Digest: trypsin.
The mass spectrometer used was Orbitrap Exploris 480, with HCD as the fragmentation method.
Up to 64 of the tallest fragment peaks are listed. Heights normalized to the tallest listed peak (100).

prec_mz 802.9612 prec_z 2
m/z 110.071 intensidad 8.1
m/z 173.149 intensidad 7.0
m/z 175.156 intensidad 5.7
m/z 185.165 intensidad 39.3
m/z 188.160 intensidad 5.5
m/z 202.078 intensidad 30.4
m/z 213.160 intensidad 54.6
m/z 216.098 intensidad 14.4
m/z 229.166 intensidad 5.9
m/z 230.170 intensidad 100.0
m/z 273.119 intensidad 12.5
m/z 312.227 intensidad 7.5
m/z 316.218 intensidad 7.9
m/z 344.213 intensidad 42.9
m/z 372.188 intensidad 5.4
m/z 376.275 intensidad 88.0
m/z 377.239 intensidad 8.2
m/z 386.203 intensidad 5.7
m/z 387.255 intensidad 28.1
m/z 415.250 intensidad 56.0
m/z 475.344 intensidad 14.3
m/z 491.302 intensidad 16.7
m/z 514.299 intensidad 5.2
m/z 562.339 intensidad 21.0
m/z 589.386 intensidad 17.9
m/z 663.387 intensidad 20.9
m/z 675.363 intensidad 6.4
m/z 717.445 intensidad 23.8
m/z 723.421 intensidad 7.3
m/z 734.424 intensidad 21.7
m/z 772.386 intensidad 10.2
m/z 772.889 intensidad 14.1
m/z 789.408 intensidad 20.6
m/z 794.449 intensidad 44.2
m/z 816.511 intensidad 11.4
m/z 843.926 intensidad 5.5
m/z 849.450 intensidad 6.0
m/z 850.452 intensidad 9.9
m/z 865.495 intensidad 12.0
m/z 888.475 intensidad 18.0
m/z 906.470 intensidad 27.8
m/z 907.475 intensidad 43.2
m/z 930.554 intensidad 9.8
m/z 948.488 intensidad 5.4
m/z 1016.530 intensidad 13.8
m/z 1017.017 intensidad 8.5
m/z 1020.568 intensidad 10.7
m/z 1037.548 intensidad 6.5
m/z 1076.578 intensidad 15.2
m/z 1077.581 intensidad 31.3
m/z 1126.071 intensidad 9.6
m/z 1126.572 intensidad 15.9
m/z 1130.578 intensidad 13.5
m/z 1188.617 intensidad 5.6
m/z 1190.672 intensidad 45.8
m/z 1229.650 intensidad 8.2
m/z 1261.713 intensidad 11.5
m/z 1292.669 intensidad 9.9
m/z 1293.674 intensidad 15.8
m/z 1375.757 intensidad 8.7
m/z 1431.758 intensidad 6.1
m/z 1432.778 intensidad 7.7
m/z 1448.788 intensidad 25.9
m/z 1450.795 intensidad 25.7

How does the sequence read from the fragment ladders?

Taking the precursor at m/z 802.9612 with its charge of 2+, we get a neutral mass of 1603.908 Da.

Starting from water plus a proton (19.018), the y series reads from the C-terminus:
y1 376.275: +357.257 = K(+229.16)
y2 475.344: +99.069 = V
y3 589.386: +114.042 = N
y4 717.445: +128.059 = Q
y5 816.511: +99.066 = V
y6 930.554: +114.043 = N
y8 1190.672: +260.118 = perhaps L/I + M(+15.99), or P + Y (order unknown)
y9 1261.713: +71.041 = A
What remains between the final y ion and the whole peptide (MH+)? 343.20 = N with the terminal +229.16

Here is the b series, read from the N-terminus and starting from a proton (1.007):
b1 344.213: +343.206 = N with the terminal +229.16
b2 415.250: +71.037 = A
b4 675.363: +260.113 = perhaps L/I + M(+15.99), or P + Y (order unknown)
b5 789.408: +114.045 = N
b6 888.475: +99.067 = V
b7 1016.530: +128.055 = Q
b8 1130.578: +114.048 = N
b9 1229.650: +99.072 = V
Last b ion to MH+ minus water: 357.25 = K(+229.16)

That gives [TMT6plex]-NA{260.113}NVQNVK[TMT6plex]; these steps do not settle the rest.

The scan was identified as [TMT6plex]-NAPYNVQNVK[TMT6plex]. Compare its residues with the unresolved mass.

260.113 = PY (calculated 260.116)
Peptide mass: 1603.909 Da (calculated).

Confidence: 99%
Peak annotations: whole tag = 230.170 | a1 = 316.218 | b1 = 344.213 | y1 = 376.275 | a2 = 387.255 | b2 = 415.250 | y2 = 475.344 | y3 = 589.386 | b4 = 675.363 | y4 = 717.445 | b5-NH3 = 772.386 | b5 = 789.408 | p-NH3^2 = 794.449 | y5 = 816.511 | b6 = 888.475 | y6 = 930.554 | b7 = 1016.530 | b8 = 1130.578 | y8 = 1190.672 | b9 = 1229.650 | y9 = 1261.713